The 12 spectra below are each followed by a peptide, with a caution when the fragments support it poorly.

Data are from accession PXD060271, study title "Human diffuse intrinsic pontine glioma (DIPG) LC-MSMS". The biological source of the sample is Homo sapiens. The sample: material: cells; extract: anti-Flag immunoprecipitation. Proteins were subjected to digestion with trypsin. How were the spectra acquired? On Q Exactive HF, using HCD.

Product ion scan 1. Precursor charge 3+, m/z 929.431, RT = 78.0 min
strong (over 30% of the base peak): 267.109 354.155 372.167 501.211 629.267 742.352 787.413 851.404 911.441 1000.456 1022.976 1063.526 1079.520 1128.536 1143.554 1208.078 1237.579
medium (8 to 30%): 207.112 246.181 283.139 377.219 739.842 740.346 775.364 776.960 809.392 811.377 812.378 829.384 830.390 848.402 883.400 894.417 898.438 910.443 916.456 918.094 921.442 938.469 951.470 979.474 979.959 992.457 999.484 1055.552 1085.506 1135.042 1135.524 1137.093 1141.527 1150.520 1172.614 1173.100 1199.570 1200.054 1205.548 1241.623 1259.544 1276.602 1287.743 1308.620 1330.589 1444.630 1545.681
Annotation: {"a2": 207.11, "y2": 246.18, "internal HE": 267.11, "internal PAN": 283.14, "b3-H2O": 354.16, "b3": 372.17, "y3": 377.22, "b4": 501.21, "b5": 629.27, "b6": 742.35, "y7": 787.41, "y22³⁺": 851.40, "y8-H2O": 898.44, "y8": 916.46, "b17²⁺": 1000.46, "y18²⁺": 1022.98, "y9": 1063.53, "y19²⁺": 1079.52, "y20-NH3²⁺": 1135.04, "b20²⁺": 1141.53, "y20²⁺": 1143.55, "y21-NH3²⁺": 1199.57, "b21²⁺": 1205.55, "y21²⁺": 1208.08, "y22²⁺": 1276.60}
Likeliest peptide: AYHEQLTVAEITNAC(cam)FEPANQMVK and a sodium ion in place of a proton (+21.982 Da), position not fixed by the fragments, 40%

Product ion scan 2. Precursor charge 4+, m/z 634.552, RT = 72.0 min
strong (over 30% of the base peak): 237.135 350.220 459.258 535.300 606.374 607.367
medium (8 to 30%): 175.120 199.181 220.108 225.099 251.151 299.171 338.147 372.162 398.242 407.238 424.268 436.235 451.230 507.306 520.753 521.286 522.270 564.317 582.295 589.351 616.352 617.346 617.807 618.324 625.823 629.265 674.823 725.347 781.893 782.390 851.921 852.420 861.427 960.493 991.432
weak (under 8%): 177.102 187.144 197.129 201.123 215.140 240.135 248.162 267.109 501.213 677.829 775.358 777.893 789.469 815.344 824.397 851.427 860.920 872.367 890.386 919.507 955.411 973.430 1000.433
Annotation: {"b2": 225.10, "y2": 248.16, "b3": 372.16, "y4": 459.26, "b4": 501.21, "y9-H2O²⁺": 521.29, "b5": 629.27, "y11²⁺": 674.82, "y12²⁺": 725.35, "y13²⁺": 781.89, "y13²⁺ 13C": 782.39, "b6": 815.34, "y15-H2O²⁺": 851.92, "y15-NH3²⁺": 852.42, "y15²⁺": 860.92, "y7": 861.43, "b7": 872.37, "b8-H2O": 955.41, "y8": 960.49, "b8": 973.43}
Likeliest peptide: SHFEQWGTLTDC(pam)VVMRDPNTK, 70%

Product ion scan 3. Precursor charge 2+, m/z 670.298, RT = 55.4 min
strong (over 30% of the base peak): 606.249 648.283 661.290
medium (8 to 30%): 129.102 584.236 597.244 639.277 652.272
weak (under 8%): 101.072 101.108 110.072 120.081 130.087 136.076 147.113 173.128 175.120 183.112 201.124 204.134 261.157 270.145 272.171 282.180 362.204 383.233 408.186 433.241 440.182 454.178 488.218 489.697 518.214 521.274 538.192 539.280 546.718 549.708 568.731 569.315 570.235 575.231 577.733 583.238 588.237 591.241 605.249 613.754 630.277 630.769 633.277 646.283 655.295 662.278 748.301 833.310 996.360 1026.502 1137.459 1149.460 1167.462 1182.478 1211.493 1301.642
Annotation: {"Imm-K": 101.11, "y1-H2O": 129.10, "y1-NH3": 130.09, "Imm-Y": 136.08, "y1": 147.11, "a2": 173.13, "b2-H2O": 183.11, "b2": 201.12, "y2": 204.13, "y3": 261.16, "b3-H2O": 282.18, "y4": 362.20, "y5": 433.24, "y10²⁺": 570.24, "y11²⁺": 613.75, "parent-H2O²⁺": 661.29}
Likeliest peptide: ISVYYNEATGGK plus a calcium ion in place of two protons (+37.947 Da), site not determined, 75%

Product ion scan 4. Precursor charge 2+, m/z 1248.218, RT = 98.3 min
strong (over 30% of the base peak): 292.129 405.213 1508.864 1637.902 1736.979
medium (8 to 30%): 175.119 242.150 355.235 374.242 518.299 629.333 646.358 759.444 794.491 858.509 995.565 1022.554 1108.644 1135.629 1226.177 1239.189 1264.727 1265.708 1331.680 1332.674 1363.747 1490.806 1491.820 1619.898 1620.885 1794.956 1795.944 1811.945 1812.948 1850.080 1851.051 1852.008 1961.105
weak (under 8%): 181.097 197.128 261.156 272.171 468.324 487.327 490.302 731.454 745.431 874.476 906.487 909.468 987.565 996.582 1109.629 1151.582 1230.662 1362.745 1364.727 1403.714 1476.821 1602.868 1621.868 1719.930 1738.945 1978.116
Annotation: {"internal QL": 242.15, "y2": 261.16, "b2": 292.13, "internal QLL": 355.24, "y3": 374.24, "b3": 405.21, "y4": 487.33, "a4": 490.30, "b4": 518.30, "b5-NH3": 629.33, "b5": 646.36, "b6": 759.44, "y6": 794.49, "b7": 858.51, "b8": 987.57, "y8": 995.57, "y9": 1108.64, "b19-NH3²⁺": 1109.63, "parent-H2O²⁺": 1239.19, "y11": 1264.73, "y13-NH3": 1491.82, "y13": 1508.86, "y14-H2O": 1619.90, "y14-NH3": 1620.89, "y14": 1637.90, "y15-NH3": 1719.93, "y15": 1736.98, "y16": 1850.08, "y17-NH3": 1961.11, "y17": 1978.12}
Likeliest peptide: YQLLQLVEPFGVISNH(cam)LILNK, 75%

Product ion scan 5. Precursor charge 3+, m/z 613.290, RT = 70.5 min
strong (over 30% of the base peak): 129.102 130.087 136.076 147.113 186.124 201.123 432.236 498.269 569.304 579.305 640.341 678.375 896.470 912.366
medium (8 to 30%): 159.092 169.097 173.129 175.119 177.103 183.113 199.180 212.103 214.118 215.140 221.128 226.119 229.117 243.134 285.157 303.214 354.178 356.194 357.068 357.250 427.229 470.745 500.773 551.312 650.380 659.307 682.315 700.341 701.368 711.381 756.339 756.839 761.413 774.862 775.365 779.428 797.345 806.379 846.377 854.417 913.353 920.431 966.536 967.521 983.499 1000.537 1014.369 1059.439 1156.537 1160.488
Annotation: {"y1-H2O": 129.10, "y1-NH3": 130.09, "y1": 147.11, "y2-H2O": 226.12, "b4": 432.24, "a5": 551.31, "b5": 579.31, "a6": 650.38, "b6": 678.38, "y6": 682.32, "b7-H2O": 761.41, "b7": 779.43, "y7": 797.35, "b15²⁺": 846.38, "y8": 912.37, "y9": 1059.44, "b10": 1156.54, "y10": 1160.49}
Likeliest peptide: RGFAFVTFDDHDSVD(-h2o)K, 75%; else RGFAFVTFDDHD(-h2o)SVDK, 10%

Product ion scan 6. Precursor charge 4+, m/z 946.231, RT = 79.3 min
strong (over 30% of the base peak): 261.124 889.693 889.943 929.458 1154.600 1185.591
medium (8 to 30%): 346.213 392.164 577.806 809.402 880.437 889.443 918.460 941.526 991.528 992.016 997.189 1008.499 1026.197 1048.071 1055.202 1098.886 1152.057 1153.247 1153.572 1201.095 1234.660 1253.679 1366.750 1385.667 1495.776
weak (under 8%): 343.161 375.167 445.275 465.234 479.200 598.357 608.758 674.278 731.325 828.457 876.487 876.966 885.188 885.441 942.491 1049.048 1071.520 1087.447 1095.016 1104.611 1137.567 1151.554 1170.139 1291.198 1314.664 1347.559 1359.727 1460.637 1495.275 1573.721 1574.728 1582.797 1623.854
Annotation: {"internal PY": 261.12, "y3": 346.21, "internal NPY": 375.17, "internal PYM": 392.16, "y4": 445.28, "y8²⁺": 465.23, "internal PYMS": 479.20, "y10²⁺": 577.81, "y15²⁺": 876.49, "y30⁴⁺": 889.44, "y30⁴⁺ 13C": 889.69, "y30⁴⁺ 13C2": 889.94, "y8": 929.46, "y17²⁺": 991.53, "y25³⁺": 997.19, "y26³⁺": 1026.20, "y18²⁺": 1048.07, "y27³⁺": 1055.20, "b18-NH3²⁺": 1071.52, "y28³⁺": 1098.89, "y19²⁺": 1104.61, "y10-NH3": 1137.57, "y29³⁺": 1153.25, "y29³⁺ 13C": 1153.57, "y10": 1154.60, "y20²⁺": 1170.14, "y30³⁺": 1185.59, "y21²⁺": 1234.66, "y11": 1253.68, "y22²⁺": 1291.20, "b22²⁺": 1314.66, "y23²⁺": 1359.73, "y12": 1366.75, "y25²⁺": 1495.28, "y25²⁺ 13C": 1495.78, "y14": 1623.85}
Likeliest peptide: INPYMSSPC(pam)HIEMILTEKEQIVPKPEEEVAQK, 70%

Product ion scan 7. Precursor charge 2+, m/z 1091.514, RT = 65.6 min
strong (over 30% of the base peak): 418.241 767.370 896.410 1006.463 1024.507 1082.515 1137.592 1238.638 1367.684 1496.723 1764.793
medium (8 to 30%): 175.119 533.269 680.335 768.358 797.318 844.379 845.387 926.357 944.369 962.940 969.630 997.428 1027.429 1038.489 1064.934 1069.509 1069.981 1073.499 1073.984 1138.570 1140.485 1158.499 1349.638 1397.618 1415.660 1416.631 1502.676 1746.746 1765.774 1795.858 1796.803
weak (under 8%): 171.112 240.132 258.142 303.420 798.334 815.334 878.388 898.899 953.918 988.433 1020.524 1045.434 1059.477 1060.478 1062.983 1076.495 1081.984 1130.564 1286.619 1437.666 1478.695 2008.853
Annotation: {"b2": 171.11, "y1": 175.12, "b3-H2O": 240.13, "b3": 258.14, "y4": 418.24, "y5": 533.27, "y6": 680.34, "y7": 767.37, "b8": 815.33, "y8-H2O": 878.39, "y8": 896.41, "y17²⁺": 962.94, "y18²⁺": 1006.46, "y9": 1024.51, "b10-H2O": 1027.43, "b10": 1045.43, "parent-H2O²⁺": 1082.52, "y10": 1137.59, "b11": 1158.50, "y11": 1238.64, "b12": 1286.62, "y12": 1367.68, "b13": 1415.66, "y13-H2O": 1478.70, "y13": 1496.72, "b14": 1502.68, "b16-H2O": 1746.75, "b16": 1764.79, "y16": 1795.86}
Likeliest peptide: GLSED(-h2o)TTEETLKESFDGSVR, 35%; else GLSEDTT(-h2o)EETLKESFDGSVR, 25%; else GLSEDT(-h2o)TEETLKESFDGSVR, 25%

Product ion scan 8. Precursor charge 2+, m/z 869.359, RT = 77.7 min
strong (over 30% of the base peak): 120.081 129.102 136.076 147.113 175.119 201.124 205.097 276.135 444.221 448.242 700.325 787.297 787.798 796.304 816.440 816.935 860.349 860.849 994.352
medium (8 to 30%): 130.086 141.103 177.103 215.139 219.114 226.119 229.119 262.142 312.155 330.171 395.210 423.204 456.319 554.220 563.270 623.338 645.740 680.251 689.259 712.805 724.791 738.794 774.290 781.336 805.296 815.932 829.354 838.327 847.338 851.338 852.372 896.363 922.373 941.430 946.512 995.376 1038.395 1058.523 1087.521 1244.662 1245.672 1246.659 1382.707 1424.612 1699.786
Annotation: {"Imm-F": 120.08, "y1-H2O": 129.10, "y1-NH3": 130.09, "y1": 147.11, "a2": 177.10, "b2": 205.10, "y2": 262.14, "b3": 276.14, "a4": 395.21, "b4": 423.20, "y4": 448.24, "y5": 563.27, "b11²⁺": 645.74, "b12-H2O²⁺": 680.25, "b12²⁺": 689.26, "y6": 700.33, "b13²⁺": 738.79, "b14-H2O²⁺": 787.30, "b14-H2O²⁺ 13C": 787.80, "b14²⁺": 796.30, "parent-H2O²⁺": 860.35, "parent-NH3²⁺": 860.85, "b9": 1038.40}
Likeliest peptide: GFAFVTFDDHDSVDK with a calcium ion in place of two protons (+37.947 Da); the site is not settled, 90%

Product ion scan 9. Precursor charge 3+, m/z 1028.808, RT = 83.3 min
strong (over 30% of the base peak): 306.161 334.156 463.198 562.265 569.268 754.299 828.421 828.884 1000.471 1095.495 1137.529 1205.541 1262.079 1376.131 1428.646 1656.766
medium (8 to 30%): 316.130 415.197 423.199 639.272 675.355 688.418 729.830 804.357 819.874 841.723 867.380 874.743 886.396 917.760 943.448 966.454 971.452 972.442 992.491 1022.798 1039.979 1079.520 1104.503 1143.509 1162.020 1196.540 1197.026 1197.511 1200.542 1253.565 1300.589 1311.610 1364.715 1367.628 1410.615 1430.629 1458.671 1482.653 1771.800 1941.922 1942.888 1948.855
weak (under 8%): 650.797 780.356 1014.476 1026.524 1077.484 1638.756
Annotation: {"a2": 306.16, "internal WE": 316.13, "b2": 334.16, "internal WEV": 415.20, "internal HGID": 423.20, "b3": 463.20, "b4": 562.27, "y10²⁺": 569.27, "y11²⁺": 650.80, "b5": 675.36, "y13²⁺": 729.83, "y14²⁺": 780.36, "y15-H2O²⁺": 819.87, "y7": 828.42, "y15²⁺": 828.88, "y24³⁺": 874.74, "y16²⁺": 886.40, "y25³⁺": 917.76, "y8": 943.45, "y18²⁺": 971.45, "y9": 1000.47, "parent-H2O³⁺": 1022.80, "y19²⁺": 1039.98, "y20-H2O²⁺": 1095.50, "y20²⁺": 1104.50, "y10": 1137.53, "b9": 1143.51, "y21²⁺": 1162.02, "y22-H2O²⁺": 1196.54, "y22-NH3²⁺": 1197.03, "b10": 1200.54, "y22²⁺": 1205.54, "y23-NH3²⁺": 1253.57, "y23²⁺": 1262.08, "y11": 1300.59, "y24²⁺": 1311.61, "y25-NH3²⁺": 1367.63, "y25²⁺": 1376.13, "b12-H2O": 1410.62, "b12": 1428.65, "y13": 1458.67, "y15-H2O": 1638.76, "y15": 1656.77, "y16": 1771.80, "y18": 1941.92}
Likeliest peptide: FWEVISDEHGIDPTGTYHGDSD(-h2o)LQLDR, 35%; else FWEVISDEHGIDPTGTYHGDSDLQLD(-h2o)R, 35%; else FWEVISDEHGIDPTGTYHGDS(-h2o)DLQLDR, 15%

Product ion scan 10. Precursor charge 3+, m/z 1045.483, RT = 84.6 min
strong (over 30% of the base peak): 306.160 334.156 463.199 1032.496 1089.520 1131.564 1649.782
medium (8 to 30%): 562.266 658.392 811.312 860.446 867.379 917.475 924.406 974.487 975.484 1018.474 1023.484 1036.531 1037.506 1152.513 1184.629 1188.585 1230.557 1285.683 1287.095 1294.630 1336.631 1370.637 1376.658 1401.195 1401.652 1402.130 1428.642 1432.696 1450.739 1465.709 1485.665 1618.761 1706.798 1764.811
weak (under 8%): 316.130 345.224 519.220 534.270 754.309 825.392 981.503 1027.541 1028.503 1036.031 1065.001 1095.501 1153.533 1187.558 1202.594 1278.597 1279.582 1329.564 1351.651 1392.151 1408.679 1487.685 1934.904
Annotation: {"a2": 306.16, "internal WE": 316.13, "b2": 334.16, "b3": 463.20, "internal PSGNY": 519.22, "a4": 534.27, "b4": 562.27, "y5": 658.39, "y15²⁺": 825.39, "y7": 860.45, "y8": 975.48, "y9": 1032.50, "y19²⁺": 1065.00, "y10": 1131.56, "y22²⁺": 1230.56, "y23-NH3²⁺": 1278.60, "y23²⁺": 1287.10, "y11": 1294.63, "y24²⁺": 1336.63, "b11": 1370.64, "y25-H2O²⁺": 1392.15, "y12": 1408.68, "y13": 1465.71, "b12": 1485.67, "y15": 1649.78, "y16": 1764.81, "y18": 1934.90}
Likeliest peptide: FWEVISDEH(cam)GIDPSGNYVGDSDLQLER, 70%

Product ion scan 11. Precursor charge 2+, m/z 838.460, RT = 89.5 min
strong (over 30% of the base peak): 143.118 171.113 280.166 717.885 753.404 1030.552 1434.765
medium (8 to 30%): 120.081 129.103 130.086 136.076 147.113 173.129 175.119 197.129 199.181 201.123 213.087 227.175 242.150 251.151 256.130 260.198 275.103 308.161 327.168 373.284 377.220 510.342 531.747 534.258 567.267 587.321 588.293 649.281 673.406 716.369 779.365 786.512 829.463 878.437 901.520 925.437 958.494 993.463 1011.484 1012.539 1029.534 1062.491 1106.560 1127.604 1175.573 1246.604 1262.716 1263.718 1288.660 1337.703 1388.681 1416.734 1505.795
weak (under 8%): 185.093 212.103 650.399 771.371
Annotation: {"y1-H2O": 129.10, "y1-NH3": 130.09, "Imm-Y": 136.08, "a2": 143.12, "y1": 147.11, "b2": 171.11, "internal LI-CO": 199.18, "internal LI": 227.18, "b3": 242.15, "internal HL": 251.15, "y2": 260.20, "internal PD(-h2o)L": 308.16, "y3": 373.28, "y4": 510.34, "internal PD(-h2o)LPE": 534.26, "internal PD(-h2o)LPED": 649.28, "y5": 673.41, "y12²⁺": 717.89, "y13²⁺": 753.40, "parent-H2O²⁺": 829.46, "y7": 901.52, "y8-H2O": 1012.54, "y8": 1030.55, "y9": 1127.60, "y11": 1337.70, "b13": 1416.73, "y12": 1434.77, "y13": 1505.80}
Likeliest peptide: GLAPD(-h2o)LPEDLYHLIK, 85%
Monoisotopic mass: 1674.8981 Da | Bonds covered: 11 of 14 | Residues the ladder does not order: G1-L2, D5-L6, D9-L10

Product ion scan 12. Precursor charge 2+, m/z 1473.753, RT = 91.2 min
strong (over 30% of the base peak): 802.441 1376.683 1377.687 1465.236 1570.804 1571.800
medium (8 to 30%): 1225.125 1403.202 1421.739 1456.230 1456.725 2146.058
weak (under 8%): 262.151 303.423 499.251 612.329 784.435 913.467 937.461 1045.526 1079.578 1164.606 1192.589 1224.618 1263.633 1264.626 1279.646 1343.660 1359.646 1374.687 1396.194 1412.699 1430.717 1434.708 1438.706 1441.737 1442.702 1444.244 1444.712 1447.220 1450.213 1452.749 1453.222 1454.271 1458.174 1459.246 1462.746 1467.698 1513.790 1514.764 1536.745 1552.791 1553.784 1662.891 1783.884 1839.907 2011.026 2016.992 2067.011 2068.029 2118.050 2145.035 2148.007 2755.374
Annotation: no assignments
Likeliest peptide: no confident match